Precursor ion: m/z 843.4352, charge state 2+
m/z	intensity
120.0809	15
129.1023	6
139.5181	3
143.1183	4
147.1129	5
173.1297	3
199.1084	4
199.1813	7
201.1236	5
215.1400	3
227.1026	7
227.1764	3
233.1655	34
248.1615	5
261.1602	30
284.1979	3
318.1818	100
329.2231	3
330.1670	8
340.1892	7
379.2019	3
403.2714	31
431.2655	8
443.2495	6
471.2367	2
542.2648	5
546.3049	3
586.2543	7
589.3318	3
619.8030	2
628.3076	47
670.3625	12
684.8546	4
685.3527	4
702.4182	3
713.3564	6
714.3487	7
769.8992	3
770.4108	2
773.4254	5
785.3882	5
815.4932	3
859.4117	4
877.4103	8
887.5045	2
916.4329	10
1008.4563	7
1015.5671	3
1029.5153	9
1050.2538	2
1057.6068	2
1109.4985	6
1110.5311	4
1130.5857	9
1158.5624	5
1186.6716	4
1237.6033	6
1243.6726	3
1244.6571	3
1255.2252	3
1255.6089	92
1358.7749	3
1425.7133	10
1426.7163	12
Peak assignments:
| m/z | ion |
|---|---|
| 147.11 | y(1) |
| 248.16 | y(2) |
| 379.20 | y(3) |
| 542.26 | y(4) |
| 670.36 | y(5) |
| 785.39 | y(6) |
| 916.43 | y(7) |
| 1029.52 | y(8) |
| 1158.56 | y(9) |
| 1255.61 | y(10) |
| 628.31 | y(10)++ |
| 684.85 | y(11)++ |
| 1425.71 | y(12) |
| 713.36 | y(12)++ |
| 769.90 | y(13)++ |
| 261.16 | b(2) |
| 318.18 | b(3) |
| 431.27 | b(4) |
| 129.10 | y(1)-H2O |
| 1237.60 | y(10)-H2O |
| 233.17 | a(2) |
| 403.27 | a(4) |
| 199.11 | internal PE-CO |
| 227.10 | internal PE |
| 284.20 | internal LGL |
| 340.19 | internal LPE |
| 586.25 | internal PELMD |
| 714.35 | internal PELMDK |
| 120.08 | imm(F) |
| 685.35 | y(11)++ M+1 |
| 1426.72 | y(12) M+1 |
Possible sequences:
#1 FLGLPELMDKYMTK, low
#2 FLGLPEIMDKYMTK, low
Precursor neutral mass: 1684.856 Da
Looks chimeric with: SLELIDELNINGTVR [z=2] - b(2) 201.12, b(3) 330.17, b(4) 443.25, y(7) 773.43, y(10) 1130.59, y(11) 1243.67

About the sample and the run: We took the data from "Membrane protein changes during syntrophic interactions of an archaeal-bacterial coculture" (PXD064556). The study covers Nitratidesulfovibrio vulgaris str. Hildenborough and Methanococcus maripaludis S2. Conditions of this sample: treatment: monoculture; material: whole cells; medium: CCMA medium, anaerobic, 37 °C; time: stationary phase. The sample was digested using trypsin. Tandem mass spectra were obtained on Orbitrap Exploris 480 by means of HCD fragmentation.